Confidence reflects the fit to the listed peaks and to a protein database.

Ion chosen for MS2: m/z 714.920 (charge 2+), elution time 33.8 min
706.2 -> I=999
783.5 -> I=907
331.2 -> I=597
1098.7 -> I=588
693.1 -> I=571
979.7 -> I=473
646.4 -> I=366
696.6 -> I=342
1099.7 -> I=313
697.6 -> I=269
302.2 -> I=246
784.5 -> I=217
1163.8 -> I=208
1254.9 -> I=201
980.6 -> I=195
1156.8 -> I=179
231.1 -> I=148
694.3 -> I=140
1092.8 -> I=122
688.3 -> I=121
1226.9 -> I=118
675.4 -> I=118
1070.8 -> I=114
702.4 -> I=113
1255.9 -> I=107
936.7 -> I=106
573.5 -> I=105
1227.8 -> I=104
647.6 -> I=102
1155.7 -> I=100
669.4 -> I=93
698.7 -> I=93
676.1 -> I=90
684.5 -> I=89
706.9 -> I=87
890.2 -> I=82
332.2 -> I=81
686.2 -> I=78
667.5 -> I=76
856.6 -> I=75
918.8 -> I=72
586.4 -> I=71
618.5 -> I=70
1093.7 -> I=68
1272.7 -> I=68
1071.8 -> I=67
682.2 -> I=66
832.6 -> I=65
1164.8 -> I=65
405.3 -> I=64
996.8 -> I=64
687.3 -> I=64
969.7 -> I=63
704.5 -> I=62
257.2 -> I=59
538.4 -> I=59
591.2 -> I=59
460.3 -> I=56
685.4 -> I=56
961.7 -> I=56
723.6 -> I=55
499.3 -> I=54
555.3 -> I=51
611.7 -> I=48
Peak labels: y3 (331.2), y4 (460.3), y5 (573.5), y7 (783.5), y9 (996.8), b6 (646.4), b8 (856.6), b9 (969.7), b10 (1098.7), b11 (1155.7), b12 (1254.9), y2-NH3 (257.2), y6-NH3 (669.4), y10-NH3 (1092.8), b2-H2O (231.1), b3-H2O (302.2), a4 (405.3), a6 (618.5), p-H2O^2 (706.2), b6 iso1 (647.6), y7 iso1 (784.5), y10-NH3 iso1 (1093.7), b10 iso1 (1099.7), b12 iso1 (1255.9)
Match: FTAIGRPLLEGVR, 0.99
Modifications: none | Calculated monoisotopic mass: 1427.8249 Da | Bonds covered: 7 of 12 | Organism: Trypanosoma brucei | Precursor neutral mass: 1427.825 Da

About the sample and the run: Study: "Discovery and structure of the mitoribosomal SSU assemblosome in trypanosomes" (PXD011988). Sampled organism(s): Trypanosoma brucei brucei TREU927. Recorded for this sample: strain: TREU927; material: affinity-purified mitoribosomal small subunit assembly intermediate. Peptides were produced with trypsin as the protease. Acquired on LTQ Orbitrap Elite. Fragments were measured at unit resolution, so match them within 0.5 m/z.